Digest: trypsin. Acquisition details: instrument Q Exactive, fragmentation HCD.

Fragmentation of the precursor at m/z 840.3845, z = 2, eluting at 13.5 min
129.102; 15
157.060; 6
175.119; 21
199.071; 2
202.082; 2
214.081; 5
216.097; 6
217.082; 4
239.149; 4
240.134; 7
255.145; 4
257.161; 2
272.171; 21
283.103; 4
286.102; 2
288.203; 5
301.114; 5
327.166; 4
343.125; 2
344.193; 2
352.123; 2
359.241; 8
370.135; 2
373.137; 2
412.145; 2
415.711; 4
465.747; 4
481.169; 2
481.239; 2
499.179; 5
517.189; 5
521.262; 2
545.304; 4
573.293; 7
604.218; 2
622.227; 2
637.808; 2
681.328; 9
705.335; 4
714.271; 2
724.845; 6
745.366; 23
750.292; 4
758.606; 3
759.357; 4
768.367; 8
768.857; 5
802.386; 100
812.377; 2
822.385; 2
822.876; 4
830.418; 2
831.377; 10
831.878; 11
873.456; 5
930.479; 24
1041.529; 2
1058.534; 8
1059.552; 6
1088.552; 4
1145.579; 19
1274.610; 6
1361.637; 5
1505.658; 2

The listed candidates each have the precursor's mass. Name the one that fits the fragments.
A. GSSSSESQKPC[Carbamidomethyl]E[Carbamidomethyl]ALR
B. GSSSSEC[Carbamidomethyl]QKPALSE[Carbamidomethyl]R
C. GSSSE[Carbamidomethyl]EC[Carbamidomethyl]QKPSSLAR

A, sequence GSSSSESQKPC[Carbamidomethyl]E[Carbamidomethyl]ALR. In terms of matched b and y ions, the counts are 20 for A, 10 for B and 7 for C.

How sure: strong
Fragment matches: 175.119 [y1], 288.203 [y2], 359.241 [y3], 545.304 [y4], 705.335 [y5], 802.386 [y6], 930.479 [y7], 465.747 [y7 2+], 1058.534 [y8], 1145.579 [y9], 573.293 [y9 2+], 1274.610 [y10], 637.808 [y10 2+], 1361.637 [y11], 681.328 [y11 2+], 724.845 [y12 2+], 768.367 [y13 2+], 622.227 [b7], 750.292 [b8], 1505.658 [b14], 1041.529 [y8-NH3], 521.262 [y8-NH3 2+], 759.357 [y13-H2O 2+], 214.081 [b3-H2O], 301.114 [b4-H2O], 517.189 [b6-H2O], 604.218 [b7-H2O], 831.377 [precursor-H2O 2+], 831.878 [precursor-NH3 2+], 199.071 [int. SE-H2O], 216.097 [int. SQ], 217.082 [int. SE], 257.161 [int. QK], 344.193 [int. SQK]